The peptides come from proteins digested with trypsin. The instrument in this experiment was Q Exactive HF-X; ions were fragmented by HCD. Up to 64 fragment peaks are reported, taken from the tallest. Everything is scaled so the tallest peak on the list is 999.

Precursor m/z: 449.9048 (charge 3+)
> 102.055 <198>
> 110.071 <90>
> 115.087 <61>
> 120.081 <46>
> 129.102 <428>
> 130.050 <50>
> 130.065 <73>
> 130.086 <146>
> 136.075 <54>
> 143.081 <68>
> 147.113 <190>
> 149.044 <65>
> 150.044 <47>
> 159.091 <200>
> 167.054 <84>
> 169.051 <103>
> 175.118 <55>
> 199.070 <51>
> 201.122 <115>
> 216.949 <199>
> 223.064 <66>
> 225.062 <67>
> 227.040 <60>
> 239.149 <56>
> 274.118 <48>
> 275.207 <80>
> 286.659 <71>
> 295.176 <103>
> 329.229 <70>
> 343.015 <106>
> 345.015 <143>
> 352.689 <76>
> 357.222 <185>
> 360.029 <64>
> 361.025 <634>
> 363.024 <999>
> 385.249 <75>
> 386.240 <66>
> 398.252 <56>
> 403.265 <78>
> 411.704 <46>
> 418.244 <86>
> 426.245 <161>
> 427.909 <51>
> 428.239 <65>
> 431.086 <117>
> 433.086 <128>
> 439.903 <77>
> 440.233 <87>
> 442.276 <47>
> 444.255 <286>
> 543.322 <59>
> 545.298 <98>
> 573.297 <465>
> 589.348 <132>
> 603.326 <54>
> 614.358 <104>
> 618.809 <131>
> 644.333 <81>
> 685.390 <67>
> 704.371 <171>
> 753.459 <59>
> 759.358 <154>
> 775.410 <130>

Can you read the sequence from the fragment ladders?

In neutral form, the 3+ precursor at m/z 449.9048 has a mass of 1346.693 Da.

y series (read from the C-terminus; start 19.018, water plus a proton):
y1 147.113: +128.095 = K
y2 275.207: +128.094 = K
y3 403.265: +128.058 = Q
y4 589.348: +186.083 = W
y5 704.371: +115.023 = D
y6 775.410: +71.039 = A
Interval from the last y ion to the full peptide (MH+): 572.29 = an unresolved gap

b ladder, starting at 1.007 for a proton, read from the N-terminus:
b 357.222: +356.215 = an unresolved gap
b 444.255: +87.033 = S
b 573.297: +129.042 = E
b 644.333: +71.036 = A
b 759.358: +115.025 = D

These singly charged ions give only part of the sequence: <gap 356.215>SEADWQKK.

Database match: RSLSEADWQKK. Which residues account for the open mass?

The gap of 356.215 is RSL, calculated 356.217.
The peptide's calculated mass is 1346.694 Da.

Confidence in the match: 0.99
Peaks accounted for: y1 at 147.113, y2 at 275.207, y3 at 403.265, y4 at 589.348, y4^2+ at 295.176, y5 at 704.371, y5^2+ at 352.689, y6 at 775.410, b3 at 357.222, b4 at 444.255, b5 at 573.297, b6 at 644.333, b7 at 759.358, y1-18 at 129.102, y1-17 at 130.086, y3-17 at 386.240, y4-17^2+ at 286.659, b4-18 at 426.245, a3 at 329.229, immonium E at 102.055, immonium W at 159.091